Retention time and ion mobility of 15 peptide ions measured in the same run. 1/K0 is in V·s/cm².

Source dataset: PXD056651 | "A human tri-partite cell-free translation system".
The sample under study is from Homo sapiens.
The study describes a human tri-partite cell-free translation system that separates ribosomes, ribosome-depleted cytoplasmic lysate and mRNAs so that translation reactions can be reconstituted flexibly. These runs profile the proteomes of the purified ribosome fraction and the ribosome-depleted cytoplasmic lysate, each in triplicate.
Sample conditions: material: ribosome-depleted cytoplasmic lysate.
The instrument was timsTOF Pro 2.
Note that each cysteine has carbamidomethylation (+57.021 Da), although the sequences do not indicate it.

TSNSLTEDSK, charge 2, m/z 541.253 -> 1/K0 0.823, RT 11.2 min
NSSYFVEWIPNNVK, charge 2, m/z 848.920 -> 1/K0 1.053, RT 88.3 min
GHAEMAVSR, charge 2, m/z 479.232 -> 1/K0 0.787, RT 10.7 min
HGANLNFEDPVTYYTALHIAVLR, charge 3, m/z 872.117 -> 1/K0 1.079, RT 99.5 min
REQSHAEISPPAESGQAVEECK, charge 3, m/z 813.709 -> 1/K0 0.925, RT 28.7 min
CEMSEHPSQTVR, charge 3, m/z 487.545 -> 1/K0 0.818, RT 14.7 min
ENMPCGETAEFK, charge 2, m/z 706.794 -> 1/K0 0.959, RT 39.0 min
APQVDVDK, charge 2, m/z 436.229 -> 1/K0 0.738, RT 18.9 min
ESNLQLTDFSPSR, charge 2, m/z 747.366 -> 1/K0 1.008, RT 64.7 min
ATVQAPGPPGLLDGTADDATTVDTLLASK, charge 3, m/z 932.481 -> 1/K0 1.110, RT 101.5 min
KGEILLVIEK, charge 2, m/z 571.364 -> 1/K0 0.932, RT 59.3 min
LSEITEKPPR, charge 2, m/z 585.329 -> 1/K0 0.900, RT 24.2 min
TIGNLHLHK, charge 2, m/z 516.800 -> 1/K0 0.848, RT 21.2 min
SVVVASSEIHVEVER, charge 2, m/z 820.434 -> 1/K0 1.099, RT 55.1 min
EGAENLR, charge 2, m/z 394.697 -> 1/K0 0.752, RT 11.7 min